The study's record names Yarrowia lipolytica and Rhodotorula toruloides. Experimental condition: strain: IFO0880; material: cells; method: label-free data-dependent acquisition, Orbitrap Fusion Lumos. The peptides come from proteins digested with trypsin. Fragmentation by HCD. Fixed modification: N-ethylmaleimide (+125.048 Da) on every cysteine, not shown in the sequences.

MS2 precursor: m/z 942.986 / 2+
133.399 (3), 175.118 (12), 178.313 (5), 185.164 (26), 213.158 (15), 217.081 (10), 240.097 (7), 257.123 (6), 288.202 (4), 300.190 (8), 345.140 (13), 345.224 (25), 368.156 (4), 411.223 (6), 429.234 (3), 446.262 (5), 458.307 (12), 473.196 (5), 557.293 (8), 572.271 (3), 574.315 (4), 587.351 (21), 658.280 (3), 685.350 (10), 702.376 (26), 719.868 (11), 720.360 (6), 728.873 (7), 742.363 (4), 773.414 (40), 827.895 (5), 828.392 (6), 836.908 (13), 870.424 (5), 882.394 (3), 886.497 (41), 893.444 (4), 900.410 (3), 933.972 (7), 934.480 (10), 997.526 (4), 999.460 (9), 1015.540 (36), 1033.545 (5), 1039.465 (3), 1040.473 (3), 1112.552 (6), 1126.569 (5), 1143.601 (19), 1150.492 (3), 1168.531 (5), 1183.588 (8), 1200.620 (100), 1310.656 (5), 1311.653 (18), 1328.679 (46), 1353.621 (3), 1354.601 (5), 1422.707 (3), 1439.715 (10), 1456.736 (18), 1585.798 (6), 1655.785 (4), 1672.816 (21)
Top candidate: VISEQQGQELADELGLR
Confidence: 99%
Elemental formula: C79H133N23O30 | Calculated mass: 1883.9589 Da | Intensity explained: 91% | Cleavages seen: 16 of 16 | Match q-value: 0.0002 | Neutral mass: 1883.957 Da | Residues whose order the peaks leave open: none
Interpreted peaks:
| m/z | ion |
|---|---|
| 175.118 | y1 |
| 185.164 | a2 |
| 213.158 | b2 |
| 217.081 | internal SE |
| 257.123 | internal QQ |
| 288.202 | y2 |
| 300.190 | b3 |
| 345.140 | internal SEQ |
| 345.224 | y3 |
| 411.223 | b4-H2O |
| 429.234 | b4 |
| 458.307 | y4 |
| 473.196 | internal SEQQ |
| 557.293 | b5 |
| 587.351 | y5 |
| 685.350 | b6 |
| 702.376 | y6 |
| 719.868 | y13-H2O++ |
| 720.360 | y13-NH3++ |
| 728.873 | y13++ |
| 742.363 | b7 |
| 773.414 | y7 |
| 827.895 | y15-H2O++ |
| 828.392 | y15-NH3++ |
| 836.908 | y15++ |
| 870.424 | b8 |
| 886.497 | y8 |
| 893.444 | y16++ |
| 933.972 | p-H2O++ |
| 934.480 | p-NH3++ |
| 997.526 | y9-H2O |
| 999.460 | b9 |
| 1015.540 | y9 |
| 1112.552 | b10 |
| 1126.569 | y10-NH3 |
| 1143.601 | y10 |
| 1183.588 | b11 |
| 1200.620 | y11 |
| 1310.656 | y12-H2O |
| 1311.653 | y12-NH3 |
| 1328.679 | y12 |
| 1439.715 | y13-NH3 |
| 1456.736 | y13 |
| 1585.798 | y14 |
| 1655.785 | y15-NH3 |
| 1672.816 | y15 |